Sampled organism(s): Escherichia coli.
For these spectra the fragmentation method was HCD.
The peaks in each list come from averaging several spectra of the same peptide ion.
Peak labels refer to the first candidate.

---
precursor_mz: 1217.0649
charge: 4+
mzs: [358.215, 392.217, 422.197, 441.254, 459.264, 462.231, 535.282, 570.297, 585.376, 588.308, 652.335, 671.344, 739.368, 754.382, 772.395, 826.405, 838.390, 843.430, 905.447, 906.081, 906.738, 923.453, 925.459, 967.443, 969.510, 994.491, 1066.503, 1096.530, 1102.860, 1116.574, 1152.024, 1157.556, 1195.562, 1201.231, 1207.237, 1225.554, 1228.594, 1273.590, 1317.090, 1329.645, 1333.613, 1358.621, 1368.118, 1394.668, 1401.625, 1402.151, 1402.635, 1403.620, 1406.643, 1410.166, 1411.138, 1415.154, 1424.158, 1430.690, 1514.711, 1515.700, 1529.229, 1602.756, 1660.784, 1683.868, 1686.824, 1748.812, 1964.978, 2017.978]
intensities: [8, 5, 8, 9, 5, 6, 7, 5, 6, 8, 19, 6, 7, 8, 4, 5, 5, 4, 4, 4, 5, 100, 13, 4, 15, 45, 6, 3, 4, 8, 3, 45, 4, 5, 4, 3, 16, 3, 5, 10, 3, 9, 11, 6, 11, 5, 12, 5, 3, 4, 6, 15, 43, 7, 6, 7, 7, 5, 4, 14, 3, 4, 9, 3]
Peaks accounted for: 392.217 is y4; 652.335 is y6 +PY; 739.368 is y7 +S; 826.405 is y8 +S; 923.453 is y9 +P; 462.231 is y9^2; 994.491 is y10 +A; 1157.556 is y11 +Y; 1228.594 is y12 +A; 1329.645 is y13 +T; 1430.690 is y14 +T; 1660.784 is y16 +TE; 2017.978 is y19 +PLF; 1116.574 is y21^2 +TL; 422.197 is b3 +FHH; 535.282 is b4 +I; 838.390 is b7 +STD; 967.443 is b8 +E; 1066.503 is b9 +V; 1401.625 is b12 +YGD; 1514.711 is b13 +L; 1748.812 is b15 +PH; 1152.024 is b20^2; 1368.118 is b24^2; 1102.860 is b29^3; 905.447 is y9-H2O; 358.215 is internal PLF; 459.264 is internal PLFT; 588.308 is internal PLFTE; 1402.635 is b12+i; 1403.620 is b12+2i; 1515.700 is b13+i
Top hit: FHHISTDEVYGDLPHPDEVNSN[Deamidated]ETLPLFTETTAYAPSSPYSASK
Confidence: 0.75
Other possibilities: FHHISTDEVYGDLPHPDEVN[Deamidated]SNETLPLFTETTAYAPSSPYSASK (prob. 0.20)
The doubt is over which residue is modified.